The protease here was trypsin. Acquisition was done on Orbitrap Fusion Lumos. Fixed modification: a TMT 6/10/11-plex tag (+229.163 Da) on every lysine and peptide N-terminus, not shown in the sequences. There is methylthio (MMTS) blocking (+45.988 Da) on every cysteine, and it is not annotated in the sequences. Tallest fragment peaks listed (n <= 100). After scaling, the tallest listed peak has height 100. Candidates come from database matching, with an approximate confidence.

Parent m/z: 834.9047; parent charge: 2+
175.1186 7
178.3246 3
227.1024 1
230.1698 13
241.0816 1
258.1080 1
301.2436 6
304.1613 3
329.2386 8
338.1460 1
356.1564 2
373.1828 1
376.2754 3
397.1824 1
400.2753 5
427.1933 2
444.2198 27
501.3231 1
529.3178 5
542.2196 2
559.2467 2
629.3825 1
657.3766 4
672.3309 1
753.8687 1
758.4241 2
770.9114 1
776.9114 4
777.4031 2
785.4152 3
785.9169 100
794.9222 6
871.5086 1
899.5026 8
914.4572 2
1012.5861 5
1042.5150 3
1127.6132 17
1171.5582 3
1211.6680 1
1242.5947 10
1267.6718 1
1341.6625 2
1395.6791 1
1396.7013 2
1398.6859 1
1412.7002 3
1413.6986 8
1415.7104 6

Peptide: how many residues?
The peptide is 12 residues long.

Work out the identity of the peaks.
y1+ = 175.1186, y2+ = 304.1613, b1+ = 329.2386, b2+ = 400.2753, b3+ = 529.3178, b4+ = 657.3766, b6+ = 899.5026, b7+ = 1012.5861, b8+ = 1127.6132, y3-H3PO4+ = 373.1828, y4-H3PO4+ = 444.2198, y5-H3PO4+ = 559.2467, y6-H3PO4+ = 672.3309, y7-H3PO4+ = 785.4152, y8-H3PO4+ = 914.4572, y9-H3PO4+ = 1042.5150, y10-H3PO4+ = 1171.5582, y11-H3PO4+ = 1242.5947, b10-H3PO4+ = 1267.6718, a1+ = 301.2436, a3+ = 501.3231, a4+ = 629.3825, a6+ = 871.5086, precursor-H3PO4++ = 785.9169, int EQ = 258.1080, tag ion = 230.1698

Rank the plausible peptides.
VAEQELLDAS(ph)ER 0.99

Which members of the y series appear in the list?
y1 and y2.

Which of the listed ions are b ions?
b1, b2, b3, b4, b6, b7 and b8.

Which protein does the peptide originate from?
Myosin-4 (Myh4, Q5SX39), residues 1705 to 1716.